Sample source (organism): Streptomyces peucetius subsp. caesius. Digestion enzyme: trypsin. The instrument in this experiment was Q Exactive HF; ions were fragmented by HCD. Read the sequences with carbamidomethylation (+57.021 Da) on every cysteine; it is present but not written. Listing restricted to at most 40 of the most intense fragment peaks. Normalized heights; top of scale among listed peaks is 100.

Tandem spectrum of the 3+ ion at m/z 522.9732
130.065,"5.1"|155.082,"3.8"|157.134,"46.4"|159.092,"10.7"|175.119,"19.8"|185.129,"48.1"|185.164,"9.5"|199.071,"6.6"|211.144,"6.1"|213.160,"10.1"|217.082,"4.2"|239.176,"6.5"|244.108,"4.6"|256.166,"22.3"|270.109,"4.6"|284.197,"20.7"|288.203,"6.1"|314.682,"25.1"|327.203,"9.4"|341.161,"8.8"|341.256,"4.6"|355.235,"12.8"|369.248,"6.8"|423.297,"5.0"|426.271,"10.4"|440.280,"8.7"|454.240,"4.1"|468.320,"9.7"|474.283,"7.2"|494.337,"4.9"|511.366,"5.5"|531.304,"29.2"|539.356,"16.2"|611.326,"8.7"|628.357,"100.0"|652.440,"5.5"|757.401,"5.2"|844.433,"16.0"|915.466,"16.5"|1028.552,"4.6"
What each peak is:
628.357: y(5)
185.129: b(2)
157.134: a(2)
531.304: y(4)
314.682: y(5)²⁺
256.166: int LAA
284.197: b(3)
175.119: y(1)
915.466: y(8)
539.356: b(6)
844.433: y(7)
355.235: int VLAA
159.092: imm(W)
213.160: int LV
468.320: b(5)
185.164: int LV-CO
327.203: int AALA
341.161: int PGW
611.326: y(5)-NH3
474.283: y(3)
369.248: int LAAL
199.071: int SE-H2O
288.203: y(2)
652.440: b(7)
757.401: y(6)
1028.552: y(9)
244.108: int GW
217.082: int SE
155.082: int PG
Likeliest peptide: ALVLAALASEPGWLR (firm, 99%)
Modified residues: none; Precursor error: +3.1 ppm; Explained intensity: 88%; Bond coverage: 12 of 14; Source protein: 3-phosphoshikimate 1-carboxyvinyltransferase (aroA, A0ABY6IEF2); Protein positions: 36-50; Precursor neutral mass: 1565.898 Da